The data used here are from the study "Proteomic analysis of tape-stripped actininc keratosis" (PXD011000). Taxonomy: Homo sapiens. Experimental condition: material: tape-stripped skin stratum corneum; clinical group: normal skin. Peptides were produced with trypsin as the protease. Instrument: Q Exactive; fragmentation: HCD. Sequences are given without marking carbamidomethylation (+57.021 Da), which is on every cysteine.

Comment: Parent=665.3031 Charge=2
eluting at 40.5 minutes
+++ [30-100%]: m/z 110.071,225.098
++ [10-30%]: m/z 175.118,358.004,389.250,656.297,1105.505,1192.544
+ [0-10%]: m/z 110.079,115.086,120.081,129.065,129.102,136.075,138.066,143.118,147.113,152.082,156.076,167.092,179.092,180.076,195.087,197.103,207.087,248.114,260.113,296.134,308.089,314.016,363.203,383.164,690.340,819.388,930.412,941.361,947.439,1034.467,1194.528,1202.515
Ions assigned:
y1	175.118
y3	389.250
y6	690.340
y7	819.388
y8	947.439
y9	1034.467
y10	1105.505
y11	1192.544
b2	225.098
b3	296.134
b4	383.164
b9	941.361
y8-NH3	930.412
b2-H2O	207.087
a2	197.103
precursor-H2O++	656.297
Imm-H	110.071
Proposed peptides:
1) HSASQEGQ[+0.9840]DTIR (probable)
PTMs: deamidation on Q8 | Formula: C52H84N18O23 | Calculated monoisotopic mass: 1328.5957 Da | Precursor error: -3.0 ppm | Intensity explained: 73% | Backbone bonds with an ion: 8 of 11 | Protein match: Filaggrin (FLG, P20930) | Stretches of unproven order: G7-D9, T10-I11